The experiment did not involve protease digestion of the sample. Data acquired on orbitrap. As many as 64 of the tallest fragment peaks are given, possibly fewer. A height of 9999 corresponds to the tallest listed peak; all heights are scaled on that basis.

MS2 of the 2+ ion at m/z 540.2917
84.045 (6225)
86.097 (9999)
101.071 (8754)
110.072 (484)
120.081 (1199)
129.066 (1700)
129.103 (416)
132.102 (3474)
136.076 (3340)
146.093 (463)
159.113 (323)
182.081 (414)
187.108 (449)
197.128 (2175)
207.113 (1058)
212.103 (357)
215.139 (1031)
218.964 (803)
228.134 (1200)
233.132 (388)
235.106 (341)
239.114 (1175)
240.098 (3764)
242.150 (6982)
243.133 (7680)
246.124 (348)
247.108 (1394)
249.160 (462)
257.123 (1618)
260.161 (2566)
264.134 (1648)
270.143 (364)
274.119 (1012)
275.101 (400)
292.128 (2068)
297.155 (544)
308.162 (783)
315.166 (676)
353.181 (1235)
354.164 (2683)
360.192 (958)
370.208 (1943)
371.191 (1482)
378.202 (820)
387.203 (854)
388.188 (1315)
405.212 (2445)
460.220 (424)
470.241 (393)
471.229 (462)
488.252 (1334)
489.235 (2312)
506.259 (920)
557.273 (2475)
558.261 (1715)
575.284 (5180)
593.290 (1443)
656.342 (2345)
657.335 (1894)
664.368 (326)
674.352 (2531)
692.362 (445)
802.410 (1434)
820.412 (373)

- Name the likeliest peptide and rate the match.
  1. QYLTSVQQL, probability 99%

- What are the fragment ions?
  {"84.045": "Imm-Q-NH3", "86.097": "Imm-L/I", "101.071": "a1", "132.102": "y1", "136.076": "Imm-Y", "159.113": "internal SV-CO", "187.108": "internal SV", "197.128": "internal LT-H2O", "215.139": "internal LT", "228.134": "internal VQ", "242.150": "y2-H2O", "243.133": "y2-NH3", "257.123": "internal QQ", "260.161": "y2", "264.134": "a2", "274.119": "b2-H2O", "275.101": "b2-NH3", "292.128": "b2", "297.155": "internal SVQ-H2O", "315.166": "internal SVQ", "360.192": "internal YLT-H2O", "370.208": "y3-H2O", "371.191": "y3-NH3", "378.202": "internal YLT", "387.203": "b3-H2O", "388.188": "b3-NH3", "405.212": "b3", "488.252": "b4-H2O", "489.235": "b4-NH3", "506.259": "b4", "575.284": "b5-H2O", "593.290": "b5", "664.368": "a6", "674.352": "b6-H2O", "692.362": "b6", "802.410": "b7-H2O", "820.412": "b7"}

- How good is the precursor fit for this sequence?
  A theoretical m/z of 540.2902 puts the error at +2.8 ppm.

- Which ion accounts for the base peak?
  Ion: Imm-L/I. m/z: 86.097. Corresponds to the immonium ion of leucine or isoleucine.

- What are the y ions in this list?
  y1 and y2.